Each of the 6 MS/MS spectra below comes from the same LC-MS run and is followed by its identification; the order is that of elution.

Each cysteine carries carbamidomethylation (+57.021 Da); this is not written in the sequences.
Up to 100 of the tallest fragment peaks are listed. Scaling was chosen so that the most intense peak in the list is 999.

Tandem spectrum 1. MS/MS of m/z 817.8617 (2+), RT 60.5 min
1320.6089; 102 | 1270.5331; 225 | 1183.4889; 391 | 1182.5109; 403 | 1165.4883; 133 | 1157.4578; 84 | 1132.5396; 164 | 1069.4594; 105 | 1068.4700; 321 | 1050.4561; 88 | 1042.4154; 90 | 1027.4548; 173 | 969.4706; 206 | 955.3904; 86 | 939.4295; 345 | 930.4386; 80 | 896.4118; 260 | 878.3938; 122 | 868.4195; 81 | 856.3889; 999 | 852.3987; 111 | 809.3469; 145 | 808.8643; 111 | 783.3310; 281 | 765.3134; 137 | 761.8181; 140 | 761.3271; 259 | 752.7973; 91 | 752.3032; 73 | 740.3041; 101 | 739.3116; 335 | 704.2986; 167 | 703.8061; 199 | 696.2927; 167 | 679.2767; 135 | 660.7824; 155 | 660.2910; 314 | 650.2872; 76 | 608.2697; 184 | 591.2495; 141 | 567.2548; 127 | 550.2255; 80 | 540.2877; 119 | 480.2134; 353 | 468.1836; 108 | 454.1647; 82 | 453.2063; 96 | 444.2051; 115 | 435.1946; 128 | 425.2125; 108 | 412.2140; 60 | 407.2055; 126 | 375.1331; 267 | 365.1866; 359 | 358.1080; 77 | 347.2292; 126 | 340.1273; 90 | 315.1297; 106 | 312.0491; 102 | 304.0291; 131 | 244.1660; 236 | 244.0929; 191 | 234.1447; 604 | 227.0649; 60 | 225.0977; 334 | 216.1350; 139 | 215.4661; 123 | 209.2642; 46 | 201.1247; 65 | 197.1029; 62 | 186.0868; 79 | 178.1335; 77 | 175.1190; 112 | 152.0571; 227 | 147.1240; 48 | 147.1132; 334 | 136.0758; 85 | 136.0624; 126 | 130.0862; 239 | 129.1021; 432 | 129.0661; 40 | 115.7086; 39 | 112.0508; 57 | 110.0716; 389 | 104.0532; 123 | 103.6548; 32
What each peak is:
ion	m/z
M immonium	104.0532
H immonium	110.0716
y_1-H2O	129.1021
y_1-NH3	130.0862
y_1	147.1132
internal SH-CO	197.1029
a_2	201.1247
y_2-H2O	216.1350
internal SH	225.0977
y_2	234.1447
internal NE	244.0929
internal N[+0.9840]SH	340.1273
y_3	365.1866
internal MQD	375.1331
a_4	425.2125
b_4-H2O	435.1946
b_4	453.2063
internal SHNE	468.1836
y_4	480.2134
b_5-NH3	550.2255
b_5	567.2548
y_5-NH3	591.2495
y_5	608.2697
y_11²⁺	660.2910
b_6-NH3	679.2767
b_6	696.2927
y_12²⁺	703.8061
y_6	739.3116
y_13-NH3²⁺	752.7973
y_13²⁺	761.3271
b_7-H2O	765.3134
b_7	783.3310
precursor-H2O²⁺	808.8643
precursor-NH3²⁺	809.3469
y_7	852.3987
a_8	868.4195
b_8-H2O	878.3938
b_8	896.4118
y_8	939.4295
b_9	1027.4548
y_9-H2O	1050.4561
y_9	1068.4700
y_10-NH3	1165.4883
y_10	1182.5109
b_11	1270.5331
ID: LN[+0.9840]SHNESIMQDMSK
ID confidence: very likely, 95%
Next best: none close
Formula: C65H107N19O26S2; Theoretical neutral mass: 1633.7076 Da

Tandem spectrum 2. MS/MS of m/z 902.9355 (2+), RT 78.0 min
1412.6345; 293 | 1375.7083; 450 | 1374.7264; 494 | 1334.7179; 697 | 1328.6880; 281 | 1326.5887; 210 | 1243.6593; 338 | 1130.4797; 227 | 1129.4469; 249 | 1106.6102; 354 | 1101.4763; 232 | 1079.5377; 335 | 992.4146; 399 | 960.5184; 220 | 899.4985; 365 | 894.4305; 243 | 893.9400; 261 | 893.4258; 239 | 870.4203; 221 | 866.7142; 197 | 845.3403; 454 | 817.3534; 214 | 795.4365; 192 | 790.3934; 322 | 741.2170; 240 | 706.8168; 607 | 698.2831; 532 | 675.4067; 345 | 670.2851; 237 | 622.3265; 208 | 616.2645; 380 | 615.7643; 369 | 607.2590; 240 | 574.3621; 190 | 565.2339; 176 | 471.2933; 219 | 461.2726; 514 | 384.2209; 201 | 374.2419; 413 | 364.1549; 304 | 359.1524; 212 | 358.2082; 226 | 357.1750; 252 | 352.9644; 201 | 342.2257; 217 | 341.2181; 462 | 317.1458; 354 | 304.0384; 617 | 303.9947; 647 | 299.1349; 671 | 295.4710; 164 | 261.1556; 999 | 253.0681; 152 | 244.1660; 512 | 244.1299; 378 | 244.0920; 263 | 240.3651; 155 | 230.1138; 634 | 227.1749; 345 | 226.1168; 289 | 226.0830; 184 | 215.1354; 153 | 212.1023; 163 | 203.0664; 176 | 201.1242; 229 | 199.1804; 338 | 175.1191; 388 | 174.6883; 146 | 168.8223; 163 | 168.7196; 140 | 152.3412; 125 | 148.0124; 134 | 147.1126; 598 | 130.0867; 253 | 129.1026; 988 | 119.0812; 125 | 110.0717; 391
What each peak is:
ion	m/z
H immonium	110.0717
y_1-H2O	129.1026
y_1-NH3	130.0867
y_1	147.1126
b_2	203.0664
y_2-NH3	244.1299
y_2	261.1556
internal STQ-H2O	299.1349
internal STQ	317.1458
y_3	374.2419
y_4	461.2726
b_9²⁺	565.2339
y_5	574.3621
b_10-NH3²⁺	607.2590
b_10²⁺	615.7643
b_10²⁺ isotope	616.2645
y_10²⁺	622.3265
a_6	670.2851
y_6	675.4067
b_6	698.2831
b_12-H2O²⁺	706.8168
y_7-NH3	795.4365
a_7	817.3534
b_7	845.3403
precursor-H2O²⁺	893.4258
precursor-NH3²⁺	893.9400
b_8	992.4146
y_9	1106.6102
y_10	1243.6593
b_11-NH3	1326.5887
b_12-H2O	1412.6345
ID: DSTQEHFFHTLSLNK selected as M+1
ID confidence: near certain, 99%
Next best: none close
Formula: C80H118N22O26; Theoretical neutral mass: 1802.8588 Da

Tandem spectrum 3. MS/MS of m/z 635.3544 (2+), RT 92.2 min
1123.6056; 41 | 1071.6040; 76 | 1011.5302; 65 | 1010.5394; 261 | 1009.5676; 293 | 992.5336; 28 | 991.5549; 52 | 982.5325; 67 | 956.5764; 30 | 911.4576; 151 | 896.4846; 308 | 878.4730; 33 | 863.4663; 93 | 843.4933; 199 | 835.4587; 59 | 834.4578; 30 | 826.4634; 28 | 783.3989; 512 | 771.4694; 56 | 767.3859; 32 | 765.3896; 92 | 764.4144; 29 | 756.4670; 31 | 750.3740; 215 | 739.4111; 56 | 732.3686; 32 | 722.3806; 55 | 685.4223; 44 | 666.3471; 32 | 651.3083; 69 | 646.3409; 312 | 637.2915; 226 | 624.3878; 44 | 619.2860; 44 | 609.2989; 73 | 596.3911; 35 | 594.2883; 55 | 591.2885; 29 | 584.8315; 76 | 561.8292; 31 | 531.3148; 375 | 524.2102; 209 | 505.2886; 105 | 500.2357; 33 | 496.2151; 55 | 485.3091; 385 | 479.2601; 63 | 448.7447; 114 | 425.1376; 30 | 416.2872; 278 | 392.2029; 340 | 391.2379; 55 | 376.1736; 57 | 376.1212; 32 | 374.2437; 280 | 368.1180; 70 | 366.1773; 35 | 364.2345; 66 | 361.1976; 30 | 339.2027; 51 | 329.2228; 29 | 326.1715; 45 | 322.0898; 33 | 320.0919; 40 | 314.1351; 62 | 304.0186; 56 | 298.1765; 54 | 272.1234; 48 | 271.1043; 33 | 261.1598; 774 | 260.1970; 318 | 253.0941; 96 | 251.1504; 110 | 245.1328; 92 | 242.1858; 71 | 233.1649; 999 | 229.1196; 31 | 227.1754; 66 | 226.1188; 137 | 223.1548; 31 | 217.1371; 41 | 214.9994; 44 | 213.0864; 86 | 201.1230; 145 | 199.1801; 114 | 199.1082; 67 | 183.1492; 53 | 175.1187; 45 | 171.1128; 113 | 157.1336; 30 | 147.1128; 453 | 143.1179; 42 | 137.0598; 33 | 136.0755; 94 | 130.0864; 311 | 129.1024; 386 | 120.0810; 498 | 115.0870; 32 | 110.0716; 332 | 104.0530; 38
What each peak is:
ion	m/z
y_1-H2O	129.1024
y_1-NH3	130.0864
y_1	147.1128
a_2	171.1128
b_2	199.1082
y_2-H2O	242.1858
y_2	260.1970
b_3	314.1351
y_4	485.3091
y_11²⁺	584.8315
y_6	685.4223
y_7	756.4670
b_8-H2O	767.3859
y_8-NH3	826.4634
y_8	843.4933
y_9	956.5764
y_10	1071.6040
b_11	1123.6056
ID: TPN[+0.9840]ISASIPQLK
ID confidence: near certain, 99%
Next best: none close
Formula: C56H96N14O19; Theoretical neutral mass: 1268.6976 Da

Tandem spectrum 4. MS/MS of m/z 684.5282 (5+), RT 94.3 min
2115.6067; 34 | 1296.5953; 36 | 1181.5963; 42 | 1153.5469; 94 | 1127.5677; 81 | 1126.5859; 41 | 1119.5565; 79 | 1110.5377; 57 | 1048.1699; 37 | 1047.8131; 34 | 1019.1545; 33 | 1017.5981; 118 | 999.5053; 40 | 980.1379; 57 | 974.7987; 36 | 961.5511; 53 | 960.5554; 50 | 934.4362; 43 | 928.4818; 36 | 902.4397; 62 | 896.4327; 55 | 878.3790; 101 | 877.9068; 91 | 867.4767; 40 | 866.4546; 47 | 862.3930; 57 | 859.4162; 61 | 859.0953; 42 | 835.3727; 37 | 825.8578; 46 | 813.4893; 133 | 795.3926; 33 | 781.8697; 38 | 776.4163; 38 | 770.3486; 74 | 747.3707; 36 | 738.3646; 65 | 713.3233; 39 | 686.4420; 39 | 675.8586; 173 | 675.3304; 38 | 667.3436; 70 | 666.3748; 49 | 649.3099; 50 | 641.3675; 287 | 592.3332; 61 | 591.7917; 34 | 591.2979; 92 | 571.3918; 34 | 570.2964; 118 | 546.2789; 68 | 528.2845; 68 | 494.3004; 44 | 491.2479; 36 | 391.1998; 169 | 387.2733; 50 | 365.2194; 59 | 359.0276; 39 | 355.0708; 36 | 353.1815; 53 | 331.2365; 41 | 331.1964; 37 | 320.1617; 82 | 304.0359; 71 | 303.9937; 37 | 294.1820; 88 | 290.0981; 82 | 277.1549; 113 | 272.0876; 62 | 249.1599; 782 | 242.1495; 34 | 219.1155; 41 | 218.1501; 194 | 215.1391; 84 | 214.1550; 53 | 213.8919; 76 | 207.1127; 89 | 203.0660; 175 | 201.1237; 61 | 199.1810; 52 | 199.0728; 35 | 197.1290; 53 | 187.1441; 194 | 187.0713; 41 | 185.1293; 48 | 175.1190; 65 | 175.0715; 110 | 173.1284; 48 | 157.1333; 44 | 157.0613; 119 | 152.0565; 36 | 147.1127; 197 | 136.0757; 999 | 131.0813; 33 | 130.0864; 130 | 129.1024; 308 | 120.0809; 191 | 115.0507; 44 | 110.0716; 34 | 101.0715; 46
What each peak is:
ion	m/z
Q immonium	101.0715
H immonium	110.0716
F immonium	120.0809
y_1-H2O	129.1024
y_1-NH3	130.0864
Y immonium	136.0757
y_1	147.1127
internal IA-CO	157.1333
internal SD-CO	175.0715
internal IA	185.1293
internal DA	187.0713
y_2-NH3	201.1237
internal SD	203.0660
y_2	218.1501
a_2	249.1599
internal SDS-H2O	272.0876
b_2	277.1549
internal SDS	290.0981
y_3	331.2365
y_8²⁺	491.2479
y_4	494.3004
y_10²⁺	591.2979
b_6	713.3233
y_6	738.3646
y_13²⁺	770.3486
y_14-NH3²⁺	825.8578
y_22³⁺	859.0953
y_7	866.4546
y_15²⁺	877.9068
y_16²⁺	934.4362
y_25³⁺	980.1379
y_9	1110.5377
y_19²⁺	1119.5565
y_10	1181.5963
y_11	1296.5953
ID: YISDSFESLHKELLSQNEDAEDKDEYIAK selected as M+2
ID confidence: near certain, 99%
Next best: none close
Formula: C149H226N36O56; Theoretical neutral mass: 3415.5943 Da

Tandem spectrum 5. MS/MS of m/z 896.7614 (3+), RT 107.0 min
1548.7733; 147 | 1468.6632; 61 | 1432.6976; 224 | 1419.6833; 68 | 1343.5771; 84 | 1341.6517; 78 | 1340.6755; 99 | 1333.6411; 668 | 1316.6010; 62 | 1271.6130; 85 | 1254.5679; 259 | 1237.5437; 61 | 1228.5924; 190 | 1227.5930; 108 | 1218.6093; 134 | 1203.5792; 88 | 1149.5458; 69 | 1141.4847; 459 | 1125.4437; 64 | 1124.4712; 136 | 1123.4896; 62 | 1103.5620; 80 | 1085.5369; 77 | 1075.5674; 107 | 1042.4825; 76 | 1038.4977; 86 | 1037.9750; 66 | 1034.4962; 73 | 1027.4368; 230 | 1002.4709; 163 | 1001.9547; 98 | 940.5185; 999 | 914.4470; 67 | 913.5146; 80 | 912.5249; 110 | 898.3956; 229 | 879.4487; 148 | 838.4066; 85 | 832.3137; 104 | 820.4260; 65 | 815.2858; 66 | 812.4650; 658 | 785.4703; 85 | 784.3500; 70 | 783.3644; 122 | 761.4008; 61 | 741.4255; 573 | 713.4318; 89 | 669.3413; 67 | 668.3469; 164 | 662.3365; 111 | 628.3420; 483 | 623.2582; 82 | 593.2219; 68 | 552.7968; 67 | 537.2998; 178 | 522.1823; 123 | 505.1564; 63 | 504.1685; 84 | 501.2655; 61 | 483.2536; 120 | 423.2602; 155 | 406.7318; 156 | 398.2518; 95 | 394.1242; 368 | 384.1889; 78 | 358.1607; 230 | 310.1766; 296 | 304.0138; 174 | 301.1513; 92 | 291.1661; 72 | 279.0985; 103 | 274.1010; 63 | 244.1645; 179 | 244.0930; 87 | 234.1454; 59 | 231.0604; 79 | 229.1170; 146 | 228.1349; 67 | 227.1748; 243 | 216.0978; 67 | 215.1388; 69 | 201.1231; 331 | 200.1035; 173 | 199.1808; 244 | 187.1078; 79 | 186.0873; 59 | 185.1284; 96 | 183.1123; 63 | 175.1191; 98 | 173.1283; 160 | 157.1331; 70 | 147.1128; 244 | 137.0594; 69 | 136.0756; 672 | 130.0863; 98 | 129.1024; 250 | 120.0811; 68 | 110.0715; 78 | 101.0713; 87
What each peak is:
ion	m/z
Q immonium	101.0713
y_1-H2O	129.1024
y_1-NH3	130.0863
Y immonium	136.0756
y_1	147.1128
internal LA-CO	157.1331
internal LA	185.1284
internal AQ	200.1035
internal NE-CO	216.0978
internal IN	228.1349
internal DD	231.0604
internal NE	244.0930
internal YD	279.0985
y_2	310.1766
internal YDD	394.1242
b_3	398.2518
b_7²⁺	406.7318
y_3	423.2602
internal QYDD	522.1823
y_4	537.2998
b_5	628.3420
y_5	668.3469
a_6	713.4318
b_6	741.4255
y_6	783.3644
b_7	812.4650
y_7	898.3956
a_8	912.5249
b_8	940.5185
y_8	1027.4368
y_9	1141.4847
b_10	1218.6093
y_10-NH3	1237.5437
y_10	1254.5679
b_11-NH3	1316.6010
b_11	1333.6411
b_12	1432.6976
y_12	1468.6632
ID: RIQTELAQYDDVINEDDMNLYK selected as M+2
ID confidence: near certain, 99%
Next best: none close
Formula: C115H180N30O42S; Theoretical neutral mass: 2685.2592 Da

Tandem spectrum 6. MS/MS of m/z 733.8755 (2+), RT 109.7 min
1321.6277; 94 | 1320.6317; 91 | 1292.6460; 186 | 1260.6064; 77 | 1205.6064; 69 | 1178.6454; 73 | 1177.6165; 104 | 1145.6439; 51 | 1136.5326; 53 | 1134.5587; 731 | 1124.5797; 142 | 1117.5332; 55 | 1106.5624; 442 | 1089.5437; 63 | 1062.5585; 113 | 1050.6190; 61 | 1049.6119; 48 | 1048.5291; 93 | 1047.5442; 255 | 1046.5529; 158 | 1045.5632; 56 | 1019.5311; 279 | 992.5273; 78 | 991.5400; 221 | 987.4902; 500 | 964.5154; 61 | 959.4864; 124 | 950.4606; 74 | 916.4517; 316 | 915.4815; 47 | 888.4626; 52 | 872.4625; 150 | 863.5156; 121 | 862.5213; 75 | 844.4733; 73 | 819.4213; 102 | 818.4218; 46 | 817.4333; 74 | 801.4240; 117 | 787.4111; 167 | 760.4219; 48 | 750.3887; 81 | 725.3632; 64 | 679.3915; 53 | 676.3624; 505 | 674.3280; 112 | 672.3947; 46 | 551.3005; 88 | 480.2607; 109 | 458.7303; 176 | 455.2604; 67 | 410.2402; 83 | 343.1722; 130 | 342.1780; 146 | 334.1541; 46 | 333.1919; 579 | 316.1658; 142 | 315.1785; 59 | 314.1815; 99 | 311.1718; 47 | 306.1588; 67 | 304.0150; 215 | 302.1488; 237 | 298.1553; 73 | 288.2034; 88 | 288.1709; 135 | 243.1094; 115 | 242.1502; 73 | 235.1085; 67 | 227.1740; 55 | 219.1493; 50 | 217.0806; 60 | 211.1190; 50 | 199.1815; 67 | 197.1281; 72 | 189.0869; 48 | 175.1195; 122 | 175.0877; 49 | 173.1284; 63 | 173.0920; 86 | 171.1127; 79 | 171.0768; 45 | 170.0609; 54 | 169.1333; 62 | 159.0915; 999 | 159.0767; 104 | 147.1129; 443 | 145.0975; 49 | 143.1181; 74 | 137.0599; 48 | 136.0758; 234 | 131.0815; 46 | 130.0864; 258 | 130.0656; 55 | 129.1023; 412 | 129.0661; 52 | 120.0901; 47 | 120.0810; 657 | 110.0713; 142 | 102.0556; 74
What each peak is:
ion	m/z
E immonium	102.0556
F immonium	120.0810
y_1-H2O	129.1023
y_1-NH3	130.0864
Y immonium	136.0758
y_1	147.1129
a_2	159.0767
W immonium	159.0915
internal AY	235.1085
internal FW-CO	306.1588
a_3	315.1785
y_2-NH3	316.1658
y_2	333.1919
internal FW	334.1541
b_3	343.1722
b_8²⁺	458.7303
y_3	480.2607
y_4	551.3005
b_6	674.3280
y_11²⁺	676.3624
precursor-NH3²⁺	725.3632
b_7	787.4111
a_8	888.4626
b_8	916.4517
b_9	987.4902
y_9-H2O	1106.5624
b_10-NH3	1117.5332
y_9	1124.5797
b_10	1134.5587
a_11	1292.6460
b_11	1320.6317
b_11 isotope	1321.6277
ID: N[+0.9840]ARPAYLEAFWK
ID confidence: near certain, 99%
Next best: none close
Formula: C70H99N17O18; Theoretical neutral mass: 1465.7354 Da

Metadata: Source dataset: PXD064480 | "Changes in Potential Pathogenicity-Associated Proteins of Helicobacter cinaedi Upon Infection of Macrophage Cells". Sample from Helicobacter cinaedi CCUG 18818 = ATCC BAA-847. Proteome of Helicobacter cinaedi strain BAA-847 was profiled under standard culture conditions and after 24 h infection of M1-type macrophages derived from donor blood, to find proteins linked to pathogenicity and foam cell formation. Recorded for this sample: strain: ATCC BAA-847. The enzyme used for digestion was trypsin. Measurements were performed with Q Exactive HF as the instrument.